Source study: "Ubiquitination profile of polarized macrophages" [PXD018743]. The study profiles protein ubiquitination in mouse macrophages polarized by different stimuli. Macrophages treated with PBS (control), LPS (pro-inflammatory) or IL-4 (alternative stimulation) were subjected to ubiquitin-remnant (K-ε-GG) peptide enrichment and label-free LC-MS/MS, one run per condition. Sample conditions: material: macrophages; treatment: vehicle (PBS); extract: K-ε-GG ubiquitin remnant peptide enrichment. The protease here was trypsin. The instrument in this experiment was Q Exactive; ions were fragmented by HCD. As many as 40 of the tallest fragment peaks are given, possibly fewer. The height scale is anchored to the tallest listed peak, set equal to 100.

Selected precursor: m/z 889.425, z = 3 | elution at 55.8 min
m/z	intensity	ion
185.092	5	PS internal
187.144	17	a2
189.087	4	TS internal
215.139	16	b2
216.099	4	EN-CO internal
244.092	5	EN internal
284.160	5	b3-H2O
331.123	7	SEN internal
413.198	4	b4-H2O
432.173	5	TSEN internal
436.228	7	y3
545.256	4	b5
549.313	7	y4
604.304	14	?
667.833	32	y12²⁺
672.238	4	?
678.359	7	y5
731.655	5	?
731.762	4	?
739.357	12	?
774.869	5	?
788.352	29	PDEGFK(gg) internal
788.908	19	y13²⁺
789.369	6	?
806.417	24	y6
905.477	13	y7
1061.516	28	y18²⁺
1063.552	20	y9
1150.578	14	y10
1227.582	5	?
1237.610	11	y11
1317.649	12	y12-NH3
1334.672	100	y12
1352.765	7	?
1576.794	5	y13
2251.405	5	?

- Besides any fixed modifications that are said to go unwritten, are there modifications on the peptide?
  Affirmative: a diglycine remnant of ubiquitin on K11.

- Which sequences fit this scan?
  ITSENPDEGFK(gg)PSSGTVQELNFR
Confidence: firm